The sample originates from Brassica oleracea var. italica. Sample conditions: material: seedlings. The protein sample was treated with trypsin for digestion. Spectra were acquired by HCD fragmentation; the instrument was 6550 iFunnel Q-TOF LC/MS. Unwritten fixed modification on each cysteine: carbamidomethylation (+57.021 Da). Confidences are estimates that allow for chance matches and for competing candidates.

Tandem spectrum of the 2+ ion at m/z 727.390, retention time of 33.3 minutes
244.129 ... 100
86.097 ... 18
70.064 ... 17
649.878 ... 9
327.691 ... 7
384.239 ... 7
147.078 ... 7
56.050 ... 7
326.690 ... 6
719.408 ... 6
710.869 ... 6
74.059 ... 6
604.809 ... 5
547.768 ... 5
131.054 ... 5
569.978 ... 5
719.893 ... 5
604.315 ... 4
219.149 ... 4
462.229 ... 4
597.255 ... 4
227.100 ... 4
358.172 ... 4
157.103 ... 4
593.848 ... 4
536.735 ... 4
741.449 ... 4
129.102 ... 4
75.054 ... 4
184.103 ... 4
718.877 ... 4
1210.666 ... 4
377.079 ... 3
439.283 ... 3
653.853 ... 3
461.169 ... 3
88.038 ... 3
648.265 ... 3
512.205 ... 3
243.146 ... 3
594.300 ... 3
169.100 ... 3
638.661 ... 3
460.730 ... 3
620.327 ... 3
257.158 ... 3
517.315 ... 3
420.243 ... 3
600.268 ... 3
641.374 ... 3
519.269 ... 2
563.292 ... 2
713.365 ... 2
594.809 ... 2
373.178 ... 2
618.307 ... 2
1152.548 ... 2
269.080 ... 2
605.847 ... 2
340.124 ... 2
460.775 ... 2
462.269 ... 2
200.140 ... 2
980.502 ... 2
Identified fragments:
- 70.06: imm P
- 86.10: imm L/I
- 147.08: y1
- 200.14: a2
- 227.10: y2-NH3
- 244.13: y2
- 358.17: y3
- 384.24: b3
- 512.21: y5-NH3
- 600.27: y6
- 605.85: b11²⁺
- 713.37: y7
- 718.88: precursor-NH3²⁺
- 741.45: b6
- 1210.67: b11
Peptide call: NLRPFLLAGNNPQ
Est. probability: 95%
Other candidates: none close
Molecular formula: C65H104N20O18; Backbone bonds with an ion: 6 of 12; Protein match: 11S globulin (BOLC5T29001H, A0A3P6F2H2); Protein's organism: Brassica oleracea; Neutral mass: 1452.765 Da; Residues the ladder does not order: N1-R3, P4-L6, A8-N10